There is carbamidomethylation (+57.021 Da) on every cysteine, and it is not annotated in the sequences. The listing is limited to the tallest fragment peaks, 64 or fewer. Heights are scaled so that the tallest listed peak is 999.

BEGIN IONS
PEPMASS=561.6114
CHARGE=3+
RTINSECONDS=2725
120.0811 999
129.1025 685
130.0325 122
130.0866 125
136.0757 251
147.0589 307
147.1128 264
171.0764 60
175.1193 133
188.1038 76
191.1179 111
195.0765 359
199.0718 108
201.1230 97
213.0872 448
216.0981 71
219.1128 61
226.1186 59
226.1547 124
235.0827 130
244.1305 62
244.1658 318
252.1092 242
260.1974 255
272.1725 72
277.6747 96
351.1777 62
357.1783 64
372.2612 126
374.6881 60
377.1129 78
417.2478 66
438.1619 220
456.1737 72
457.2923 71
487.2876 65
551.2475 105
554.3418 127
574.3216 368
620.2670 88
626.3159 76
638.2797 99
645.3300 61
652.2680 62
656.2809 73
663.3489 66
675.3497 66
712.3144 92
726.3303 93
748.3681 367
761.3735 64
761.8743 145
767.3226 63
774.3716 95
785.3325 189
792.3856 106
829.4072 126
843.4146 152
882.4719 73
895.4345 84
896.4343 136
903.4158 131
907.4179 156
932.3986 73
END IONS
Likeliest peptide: NHVEDGLKDHYDIK (0.90)
Molecular formula: C73H111N21O25
Error: +3.8 ppm
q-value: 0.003
Protein's organism: Homo sapiens
Matched peaks:
- 147.1128: y_1
- 260.1974: y_2
- 675.3497: y_5
- 252.1092: b_2
- 351.1777: b_3
- 652.2680: b_6
- 712.3144: b_12²⁺
- 129.1025: y_1-H2O
- 130.0866: y_1-NH3
- 235.0827: b_2-NH3
- 136.0757: imm. Y

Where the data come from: The sample is from Homo sapiens. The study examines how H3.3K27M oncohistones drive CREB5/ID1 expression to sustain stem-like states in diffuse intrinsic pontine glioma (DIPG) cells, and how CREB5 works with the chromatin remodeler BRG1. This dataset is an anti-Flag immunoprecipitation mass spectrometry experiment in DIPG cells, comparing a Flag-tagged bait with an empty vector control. The sample: material: cells; extract: anti-Flag immunoprecipitation. The protease used was trypsin. Spectra were acquired by HCD fragmentation; the instrument was Q Exactive HF.